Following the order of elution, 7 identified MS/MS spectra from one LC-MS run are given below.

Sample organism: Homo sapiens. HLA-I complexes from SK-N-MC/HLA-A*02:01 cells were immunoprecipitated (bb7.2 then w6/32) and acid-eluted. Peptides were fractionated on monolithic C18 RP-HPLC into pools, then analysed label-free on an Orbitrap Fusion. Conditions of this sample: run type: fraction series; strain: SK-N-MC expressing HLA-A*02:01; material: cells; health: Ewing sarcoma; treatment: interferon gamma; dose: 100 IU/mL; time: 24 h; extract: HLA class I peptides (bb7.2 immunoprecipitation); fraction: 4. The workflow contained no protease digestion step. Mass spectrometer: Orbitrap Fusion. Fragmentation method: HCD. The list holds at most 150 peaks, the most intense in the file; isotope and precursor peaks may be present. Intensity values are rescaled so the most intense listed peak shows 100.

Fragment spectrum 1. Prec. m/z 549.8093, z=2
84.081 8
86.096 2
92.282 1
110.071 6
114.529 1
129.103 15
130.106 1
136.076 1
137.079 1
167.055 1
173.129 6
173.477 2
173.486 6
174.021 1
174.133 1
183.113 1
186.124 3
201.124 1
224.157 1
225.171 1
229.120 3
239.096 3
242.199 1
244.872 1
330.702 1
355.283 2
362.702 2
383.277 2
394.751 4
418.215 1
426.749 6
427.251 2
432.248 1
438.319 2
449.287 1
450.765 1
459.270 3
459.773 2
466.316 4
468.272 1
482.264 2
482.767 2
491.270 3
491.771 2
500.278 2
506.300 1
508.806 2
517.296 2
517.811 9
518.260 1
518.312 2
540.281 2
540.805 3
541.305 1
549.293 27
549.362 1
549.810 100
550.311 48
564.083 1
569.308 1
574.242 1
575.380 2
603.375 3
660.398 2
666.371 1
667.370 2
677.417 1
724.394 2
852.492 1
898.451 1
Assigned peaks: 432.248 (y4), 569.308 (y5), 383.277 (b3), 667.370 (b5), 724.394 (b6), 362.702 (b6 2+), 852.492 (b7), 426.749 (b7 2+), 491.270 (b8 2+), 229.120 (y2-H2O), 466.316 (b4-CH4SO), 603.375 (b5-CH4SO), 660.398 (b6-CH4SO), 482.264 (b8-H2O 2+), 242.199 (a2), 355.283 (a3), 517.811 (parent-CH4SO 2+), 540.805 (parent-H2O 2+), 549.810 (parent 2+), 84.081 (imm. K-NH3), 86.096 (imm. L/I), 110.071 (imm. H), 427.251 (b7 2+ M+1), 482.767 (b8-H2O 2+ M+1), 491.771 (b8 2+ M+1), 518.312 (parent-CH4SO 2+ M+1), 541.305 (parent-H2O 2+ M+1), 550.311 (parent 2+ M+1)
Proposed peptide: RLLM[Oxidation]HGKEV (firm, 99%)
Share of listed intensity explained: 67%
Bonds covered: 6 of 8
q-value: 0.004
Measured neutral mass: 1097.604 Da

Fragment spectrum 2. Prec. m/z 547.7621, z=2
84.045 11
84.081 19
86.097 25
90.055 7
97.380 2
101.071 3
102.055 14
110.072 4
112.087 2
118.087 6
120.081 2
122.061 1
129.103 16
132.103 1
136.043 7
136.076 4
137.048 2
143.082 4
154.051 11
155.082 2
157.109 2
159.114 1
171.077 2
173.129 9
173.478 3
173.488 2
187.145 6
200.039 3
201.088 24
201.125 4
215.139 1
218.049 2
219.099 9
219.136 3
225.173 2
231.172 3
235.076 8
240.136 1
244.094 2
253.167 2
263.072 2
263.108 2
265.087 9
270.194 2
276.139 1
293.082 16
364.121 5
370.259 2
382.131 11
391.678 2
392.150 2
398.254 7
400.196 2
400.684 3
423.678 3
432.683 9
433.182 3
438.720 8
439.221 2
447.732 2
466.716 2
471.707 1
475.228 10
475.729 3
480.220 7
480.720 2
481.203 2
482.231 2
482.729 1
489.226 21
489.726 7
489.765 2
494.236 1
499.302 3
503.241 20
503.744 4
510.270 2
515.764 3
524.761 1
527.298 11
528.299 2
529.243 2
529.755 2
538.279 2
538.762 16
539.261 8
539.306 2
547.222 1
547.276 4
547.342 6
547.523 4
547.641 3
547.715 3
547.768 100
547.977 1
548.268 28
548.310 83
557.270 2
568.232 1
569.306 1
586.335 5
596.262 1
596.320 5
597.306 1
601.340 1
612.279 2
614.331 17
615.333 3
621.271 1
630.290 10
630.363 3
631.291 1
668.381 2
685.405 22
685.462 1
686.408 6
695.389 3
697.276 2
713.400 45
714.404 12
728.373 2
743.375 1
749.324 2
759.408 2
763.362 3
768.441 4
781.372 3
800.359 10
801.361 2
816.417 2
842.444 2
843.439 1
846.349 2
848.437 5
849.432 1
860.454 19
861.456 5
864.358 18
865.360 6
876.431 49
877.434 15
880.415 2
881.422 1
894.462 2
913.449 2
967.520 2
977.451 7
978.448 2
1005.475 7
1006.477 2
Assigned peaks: 118.087 (y1), 231.172 (y2), 630.363 (y5), 759.408 (y6), 860.454 (y7), 235.076 (b2), 621.271 (b5), 749.324 (b6), 864.358 (b7), 432.683 (b7 2+), 977.451 (b8), 489.226 (b8 2+), 842.444 (y7-H2O), 171.077 (b2-CH4SO), 557.270 (b5-CH4SO), 800.359 (b7-CH4SO), 846.349 (b7-H2O), 423.678 (b7-H2O 2+), 913.449 (b8-CH4SO), 480.220 (b8-H2O 2+), 515.764 (parent-CH4SO 2+), 538.762 (parent-H2O 2+), 547.768 (parent 2+), 400.196 (int(RQD)), 529.243 (int(ERQD)), 84.045 (imm. E-H2O), 86.097 (imm. L/I), 101.071 (imm. Q), 102.055 (imm. E), 112.087 (imm. R-NH3), 433.182 (b7 2+ M+1), 480.720 (b8-H2O 2+ M+1), 489.726 (b8 2+ M+1), 539.261 (parent-H2O 2+ M+1), 548.268 (parent 2+ M+1), 801.361 (b7-CH4SO M+1), 861.456 (y7 M+1), 865.360 (b7 M+1), 978.448 (b8 M+1)
Proposed peptide: SM[Oxidation]TERQDLV (firm, 99%)
Share of listed intensity explained: 36%
Bonds covered: 7 of 8
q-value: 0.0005
Measured neutral mass: 1093.510 Da

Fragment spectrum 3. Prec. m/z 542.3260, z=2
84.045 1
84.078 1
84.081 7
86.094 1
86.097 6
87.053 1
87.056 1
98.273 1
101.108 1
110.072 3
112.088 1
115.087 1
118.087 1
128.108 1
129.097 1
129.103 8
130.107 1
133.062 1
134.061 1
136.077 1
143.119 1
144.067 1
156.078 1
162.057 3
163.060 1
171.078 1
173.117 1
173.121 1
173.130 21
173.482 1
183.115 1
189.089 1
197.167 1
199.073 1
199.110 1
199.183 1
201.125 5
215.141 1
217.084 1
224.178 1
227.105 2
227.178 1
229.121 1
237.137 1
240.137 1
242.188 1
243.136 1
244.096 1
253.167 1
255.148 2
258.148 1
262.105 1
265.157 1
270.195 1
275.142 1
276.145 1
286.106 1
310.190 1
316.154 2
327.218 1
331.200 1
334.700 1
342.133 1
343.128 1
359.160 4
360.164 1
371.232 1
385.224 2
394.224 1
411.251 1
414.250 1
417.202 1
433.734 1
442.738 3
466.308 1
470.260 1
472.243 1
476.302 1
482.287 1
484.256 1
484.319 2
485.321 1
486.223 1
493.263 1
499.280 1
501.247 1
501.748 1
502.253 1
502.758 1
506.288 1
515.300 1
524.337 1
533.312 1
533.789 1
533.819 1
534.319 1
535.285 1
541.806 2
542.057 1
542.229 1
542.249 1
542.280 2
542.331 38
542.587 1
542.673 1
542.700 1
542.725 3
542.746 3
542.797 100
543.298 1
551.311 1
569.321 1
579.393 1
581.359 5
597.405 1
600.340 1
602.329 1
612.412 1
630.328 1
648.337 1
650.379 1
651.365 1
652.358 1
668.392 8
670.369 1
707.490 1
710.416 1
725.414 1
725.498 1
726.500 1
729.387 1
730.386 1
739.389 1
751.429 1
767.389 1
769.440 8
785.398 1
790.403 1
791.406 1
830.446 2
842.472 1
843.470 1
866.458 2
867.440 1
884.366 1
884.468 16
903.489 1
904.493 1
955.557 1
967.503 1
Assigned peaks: 133.062 (y1), 262.105 (y2), 359.160 (y3), 472.243 (y4), 600.340 (y5), 729.387 (y6), 842.472 (y7), 955.557 (y8), 242.188 (b2), 484.319 (b4), 612.412 (b5), 725.498 (b6), 476.302 (b8 2+), 244.096 (y2-H2O), 342.133 (y3-NH3), 224.178 (b2-H2O), 466.308 (b4-H2O), 707.490 (b6-H2O), 101.108 (a1), 533.819 (parent-NH3 2+), 542.331 (parent 2+), 84.045 (imm. E-H2O), 84.081 (imm. K-NH3), 86.097 (imm. L/I), 87.056 (imm. N), 360.164 (y3 M+1), 485.321 (b4 M+1), 534.319 (parent-NH3 2+ M+1), 726.500 (b6 M+1), 730.386 (y6 M+1), 843.470 (y7 M+1)
Proposed peptide: KLLEKIPEN (good, 90%)
Share of listed intensity explained: 22%
Bonds covered: 8 of 8
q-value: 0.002
Measured neutral mass: 1082.637 Da
Likely interfering peptide: SLDTSGLRHV, 2+, precursor 542.79. Ions: 118.087 (y1), 201.125 (b2), 255.148 (y2), 316.154 (b3), 411.251 (y3), 417.202 (b4), 524.337 (y4), 581.359 (y5), 668.392 (y6), 769.440 (y7), 830.446 (b8), 884.468 (y8), 967.503 (b9)

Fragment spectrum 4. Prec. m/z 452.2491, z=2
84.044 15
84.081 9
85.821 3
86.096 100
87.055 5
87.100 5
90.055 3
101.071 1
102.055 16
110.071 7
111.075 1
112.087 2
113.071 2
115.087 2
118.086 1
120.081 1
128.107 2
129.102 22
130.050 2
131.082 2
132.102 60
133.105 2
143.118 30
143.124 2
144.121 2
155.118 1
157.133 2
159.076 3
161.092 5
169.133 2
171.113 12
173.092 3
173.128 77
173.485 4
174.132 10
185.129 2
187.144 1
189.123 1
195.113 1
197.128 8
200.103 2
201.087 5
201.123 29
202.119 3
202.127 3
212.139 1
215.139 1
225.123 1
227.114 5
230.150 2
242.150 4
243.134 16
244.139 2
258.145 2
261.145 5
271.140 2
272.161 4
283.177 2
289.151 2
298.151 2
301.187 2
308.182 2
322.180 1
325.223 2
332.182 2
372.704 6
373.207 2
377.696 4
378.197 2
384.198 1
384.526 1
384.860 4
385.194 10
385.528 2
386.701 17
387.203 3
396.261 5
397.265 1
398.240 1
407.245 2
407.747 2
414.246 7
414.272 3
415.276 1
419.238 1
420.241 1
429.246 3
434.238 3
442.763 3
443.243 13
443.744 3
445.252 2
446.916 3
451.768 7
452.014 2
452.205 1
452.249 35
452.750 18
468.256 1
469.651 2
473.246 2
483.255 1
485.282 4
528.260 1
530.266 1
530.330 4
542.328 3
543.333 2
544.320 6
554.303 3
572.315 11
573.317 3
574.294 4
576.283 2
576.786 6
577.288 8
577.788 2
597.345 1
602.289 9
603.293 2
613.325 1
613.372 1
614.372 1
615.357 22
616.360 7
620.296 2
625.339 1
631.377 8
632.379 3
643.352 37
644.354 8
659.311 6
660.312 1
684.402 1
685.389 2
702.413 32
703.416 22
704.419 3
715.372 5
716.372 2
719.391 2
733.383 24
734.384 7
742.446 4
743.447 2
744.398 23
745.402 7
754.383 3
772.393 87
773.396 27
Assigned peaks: 132.102 (y1), 261.145 (y2), 332.182 (y3), 733.383 (y7), 171.113 (b2), 258.145 (b3), 414.246 (b4), 485.282 (b5), 572.315 (b6), 643.352 (b7), 322.180 (b7 2+), 772.393 (b8), 386.701 (b8 2+), 243.134 (y2-H2O), 715.372 (y7-H2O), 468.256 (b5-NH3), 554.303 (b6-H2O), 625.339 (b7-H2O), 754.383 (b8-H2O), 377.696 (b8-H2O 2+), 143.118 (a2), 230.150 (a3), 544.320 (a6), 615.357 (a7), 744.398 (a8), 443.243 (parent-H2O 2+), 452.249 (parent 2+), 131.082 (int(AS-CO)), 159.076 (int(AS)), 173.092 (int(AE-CO)), 201.087 (int(AE)), 244.139 (int(SR)), 84.044 (imm. E-H2O), 86.096 (imm. L/I), 102.055 (imm. E), 112.087 (imm. R-NH3), 87.100 (imm. L/I M+1), 133.105 (y1 M+1), 144.121 (a2 M+1), 378.197 (b8-H2O 2+ M+1), 387.203 (b8 2+ M+1), 443.744 (parent-H2O 2+ M+1), 452.750 (parent 2+ M+1), 573.317 (b6 M+1), 616.360 (a7 M+1), 644.354 (b7 M+1), 716.372 (y7-H2O M+1), 734.384 (y7 M+1), 745.402 (a8 M+1), 773.396 (b8 M+1)
Proposed peptide: GLSRASAEL (firm, 99%)
Share of listed intensity explained: 60%
Bonds covered: 7 of 8
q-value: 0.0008
Measured neutral mass: 902.484 Da
Likely interfering peptide: SLATKIQAA, 2+, precursor 451.77. Ions: 90.055 (y1), 161.092 (y2), 201.123 (b2), 272.161 (b3), 289.151 (y3), 373.207 (b4), 530.330 (y5), 631.377 (y6), 702.413 (y7), 742.446 (b7)

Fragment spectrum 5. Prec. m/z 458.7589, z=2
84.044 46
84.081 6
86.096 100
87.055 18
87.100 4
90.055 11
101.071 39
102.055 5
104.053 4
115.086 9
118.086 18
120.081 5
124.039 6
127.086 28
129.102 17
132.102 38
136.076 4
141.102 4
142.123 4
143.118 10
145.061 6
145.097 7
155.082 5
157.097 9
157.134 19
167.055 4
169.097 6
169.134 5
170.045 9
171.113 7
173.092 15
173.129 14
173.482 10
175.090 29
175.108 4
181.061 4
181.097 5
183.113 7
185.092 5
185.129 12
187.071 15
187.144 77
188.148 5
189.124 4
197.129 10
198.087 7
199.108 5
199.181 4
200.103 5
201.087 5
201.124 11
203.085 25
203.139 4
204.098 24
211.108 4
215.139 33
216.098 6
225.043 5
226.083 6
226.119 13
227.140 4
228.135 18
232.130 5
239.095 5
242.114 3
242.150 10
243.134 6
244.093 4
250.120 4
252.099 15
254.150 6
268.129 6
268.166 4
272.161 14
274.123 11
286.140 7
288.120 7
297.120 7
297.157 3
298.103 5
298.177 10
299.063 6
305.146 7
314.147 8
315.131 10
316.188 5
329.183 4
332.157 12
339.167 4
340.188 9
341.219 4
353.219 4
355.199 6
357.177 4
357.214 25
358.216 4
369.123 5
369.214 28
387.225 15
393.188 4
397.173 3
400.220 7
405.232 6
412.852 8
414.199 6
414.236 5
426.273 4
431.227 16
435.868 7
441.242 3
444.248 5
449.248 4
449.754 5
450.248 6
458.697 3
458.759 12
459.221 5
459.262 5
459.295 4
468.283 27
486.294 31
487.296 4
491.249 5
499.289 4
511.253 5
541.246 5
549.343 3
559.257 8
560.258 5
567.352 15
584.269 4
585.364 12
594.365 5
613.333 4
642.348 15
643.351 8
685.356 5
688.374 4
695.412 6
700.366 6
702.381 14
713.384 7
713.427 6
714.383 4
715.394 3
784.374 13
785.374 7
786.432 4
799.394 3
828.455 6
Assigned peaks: 90.055 (y1), 204.098 (y2), 332.157 (y3), 431.227 (y4), 702.381 (y7), 215.139 (b2), 316.188 (b3), 387.225 (b4), 486.294 (b5), 585.364 (b6), 713.427 (b7), 187.071 (y2-NH3), 314.147 (y3-H2O), 315.131 (y3-NH3), 414.199 (y4-NH3), 685.356 (y7-NH3), 197.129 (b2-H2O), 298.177 (b3-H2O), 369.214 (b4-H2O), 468.283 (b5-H2O), 567.352 (b6-H2O), 695.412 (b7-H2O), 187.144 (a2), 449.754 (parent-H2O 2+), 450.248 (parent-NH3 2+), 458.759 (parent 2+), 254.150 (int(TAV-H2O)), 272.161 (int(TAV)), 84.044 (imm. Q-NH3), 86.096 (imm. L/I), 87.055 (imm. N), 101.071 (imm. Q), 87.100 (imm. L/I M+1), 188.148 (a2 M+1), 459.262 (parent 2+ M+1), 487.296 (b5 M+1)
Proposed peptide: TLTAVVQNA (firm, 99%)
Share of listed intensity explained: 44%
Bonds covered: 7 of 8
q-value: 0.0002
Measured neutral mass: 915.503 Da

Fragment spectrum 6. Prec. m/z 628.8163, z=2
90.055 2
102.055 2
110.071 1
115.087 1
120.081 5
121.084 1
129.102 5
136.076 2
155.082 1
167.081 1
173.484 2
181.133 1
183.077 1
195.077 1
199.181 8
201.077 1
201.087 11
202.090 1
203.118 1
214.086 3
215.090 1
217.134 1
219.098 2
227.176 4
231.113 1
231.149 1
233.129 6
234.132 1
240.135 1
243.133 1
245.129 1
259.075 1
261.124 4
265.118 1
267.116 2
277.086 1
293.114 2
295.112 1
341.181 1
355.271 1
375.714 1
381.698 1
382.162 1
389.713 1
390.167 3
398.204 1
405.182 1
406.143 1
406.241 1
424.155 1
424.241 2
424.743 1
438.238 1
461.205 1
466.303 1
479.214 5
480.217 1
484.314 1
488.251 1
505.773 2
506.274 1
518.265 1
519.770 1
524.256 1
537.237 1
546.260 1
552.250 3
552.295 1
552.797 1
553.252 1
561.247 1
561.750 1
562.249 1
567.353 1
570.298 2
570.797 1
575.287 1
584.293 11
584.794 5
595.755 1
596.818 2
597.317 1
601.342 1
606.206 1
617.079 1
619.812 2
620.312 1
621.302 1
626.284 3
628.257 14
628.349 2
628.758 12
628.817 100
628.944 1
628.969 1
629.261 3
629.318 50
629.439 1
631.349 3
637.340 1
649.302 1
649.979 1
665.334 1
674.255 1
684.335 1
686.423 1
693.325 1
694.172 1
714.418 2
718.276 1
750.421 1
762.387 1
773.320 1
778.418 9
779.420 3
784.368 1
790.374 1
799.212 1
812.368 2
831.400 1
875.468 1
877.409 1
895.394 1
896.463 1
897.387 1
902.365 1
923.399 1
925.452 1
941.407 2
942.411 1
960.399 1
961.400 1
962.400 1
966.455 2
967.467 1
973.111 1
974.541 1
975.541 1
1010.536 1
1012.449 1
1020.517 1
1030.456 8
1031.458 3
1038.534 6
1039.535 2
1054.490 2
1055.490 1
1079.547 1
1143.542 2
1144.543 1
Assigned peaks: 90.055 (y1), 219.098 (y2), 382.162 (y3), 479.214 (y4), 626.284 (y5), 773.320 (y6), 902.365 (y7), 1030.456 (y8), 1143.542 (y9), 227.176 (b2), 355.271 (b3), 484.314 (b4), 631.349 (b5), 778.418 (b6), 389.713 (b6 2+), 875.468 (b7), 438.238 (b7 2+), 1038.534 (b8), 519.770 (b8 2+), 584.293 (b9 2+), 201.087 (y2-H2O), 461.205 (y4-H2O), 966.455 (y8-CH4SO), 1012.449 (y8-H2O), 1079.547 (y9-CH4SO), 466.303 (b4-H2O), 567.353 (b5-CH4SO), 714.418 (b6-CH4SO), 974.541 (b8-CH4SO), 1020.517 (b8-H2O), 575.287 (b9-H2O 2+), 199.181 (a2), 750.421 (a6), 1010.536 (a8), 596.818 (parent-CH4SO 2+), 619.812 (parent-H2O 2+), 628.817 (parent 2+), 217.134 (int(FP-CO)), 233.129 (int(PY-CO)), 245.129 (int(FP)), 259.075 (int(EM[Oxidation]-H2O)), 261.124 (int(PY)), 265.118 (int(YE-CO)), 267.116 (int(M[Oxidation]F-CO)), 277.086 (int(EM[Oxidation])), 293.114 (int(YE)), 295.112 (int(M[Oxidation]F)), 390.167 (int(PYE)), 405.182 (int(KEM[Oxidation])), 406.143 (int(EM[Oxidation]F-H2O)), 424.155 (int(EM[Oxidation]F)), 518.265 (int(LKEM[Oxidation])), 537.237 (int(FPYE)), 552.250 (int(KEM[Oxidation]F)), 102.055 (imm. E), 120.081 (imm. F), 136.076 (imm. Y), 121.084 (imm. F M+1), 202.090 (y2-H2O M+1), 234.132 (int(PY-CO) M+1), 480.217 (y4 M+1), 553.252 (int(KEM[Oxidation]F) M+1), 584.794 (b9 2+ M+1), 597.317 (parent-CH4SO 2+ M+1), 620.312 (parent-H2O 2+ M+1), 779.420 (b6 M+1), 967.467 (y8-CH4SO M+1), 975.541 (b8-CH4SO M+1), 1031.458 (y8 M+1), 1039.535 (b8 M+1), 1144.543 (y9 M+1)
Proposed peptide: ILKEM[Oxidation]FPYEA (firm, 99%)
Share of listed intensity explained: 63%
Bonds covered: 9 of 9
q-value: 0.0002
Measured neutral mass: 1255.618 Da

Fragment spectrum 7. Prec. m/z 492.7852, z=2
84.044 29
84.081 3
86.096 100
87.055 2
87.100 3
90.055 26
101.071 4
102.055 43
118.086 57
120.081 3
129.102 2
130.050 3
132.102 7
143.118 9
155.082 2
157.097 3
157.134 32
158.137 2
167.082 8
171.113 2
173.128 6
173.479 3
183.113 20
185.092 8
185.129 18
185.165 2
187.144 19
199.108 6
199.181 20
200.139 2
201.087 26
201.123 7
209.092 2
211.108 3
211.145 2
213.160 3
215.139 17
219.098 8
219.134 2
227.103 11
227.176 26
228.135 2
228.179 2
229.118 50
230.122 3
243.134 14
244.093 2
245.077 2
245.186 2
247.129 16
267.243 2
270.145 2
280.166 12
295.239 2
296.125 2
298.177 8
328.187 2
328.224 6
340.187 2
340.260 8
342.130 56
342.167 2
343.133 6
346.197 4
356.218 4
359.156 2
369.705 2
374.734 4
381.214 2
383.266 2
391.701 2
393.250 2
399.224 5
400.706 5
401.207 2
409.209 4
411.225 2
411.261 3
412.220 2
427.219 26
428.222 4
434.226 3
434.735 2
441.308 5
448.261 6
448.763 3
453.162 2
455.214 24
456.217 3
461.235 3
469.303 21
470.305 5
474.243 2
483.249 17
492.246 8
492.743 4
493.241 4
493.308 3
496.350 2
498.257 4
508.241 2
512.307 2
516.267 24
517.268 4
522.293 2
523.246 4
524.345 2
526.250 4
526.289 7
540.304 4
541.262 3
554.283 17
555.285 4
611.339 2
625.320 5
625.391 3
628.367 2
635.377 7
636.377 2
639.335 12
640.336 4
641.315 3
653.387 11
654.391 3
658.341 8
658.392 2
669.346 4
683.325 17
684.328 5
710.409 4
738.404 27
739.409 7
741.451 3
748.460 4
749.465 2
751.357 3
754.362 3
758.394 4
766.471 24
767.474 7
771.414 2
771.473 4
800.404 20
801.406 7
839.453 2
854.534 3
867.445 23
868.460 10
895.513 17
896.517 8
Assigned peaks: 90.055 (y1), 219.098 (y2), 516.267 (y5), 758.394 (y7), 227.176 (b2), 340.260 (b3), 469.303 (b4), 653.387 (b6), 766.471 (b7), 895.513 (b8), 201.087 (y2-H2O), 498.257 (y5-H2O), 635.377 (b6-H2O), 748.460 (b7-H2O), 199.181 (a2), 441.308 (a4), 625.391 (a6), 280.166 (int(PSL-H2O)), 298.177 (int(PSL)), 340.187 (int(LEP)), 356.218 (int(LLE)), 427.219 (int(LEPS)), 84.044 (imm. E-H2O), 86.096 (imm. L/I), 102.055 (imm. E), 87.100 (imm. L/I M+1), 228.179 (b2 M+1), 428.222 (int(LEPS) M+1), 470.305 (b4 M+1), 517.268 (y5 M+1), 636.377 (b6-H2O M+1), 654.391 (b6 M+1), 749.465 (b7-H2O M+1), 767.474 (b7 M+1), 896.517 (b8 M+1)
Proposed peptide: LLLEPSLEA (firm, 99%)
Share of listed intensity explained: 38%
Bonds covered: 6 of 8
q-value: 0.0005
Measured neutral mass: 983.556 Da
Likely interfering peptide: ALPEDLVEV, 2+, precursor 492.77. Ions: 118.086 (y1), 185.129 (b2), 247.129 (y2), 346.197 (y3), 411.225 (b4), 526.250 (b5), 639.335 (b6), 738.404 (b7), 800.404 (y7), 867.445 (b8)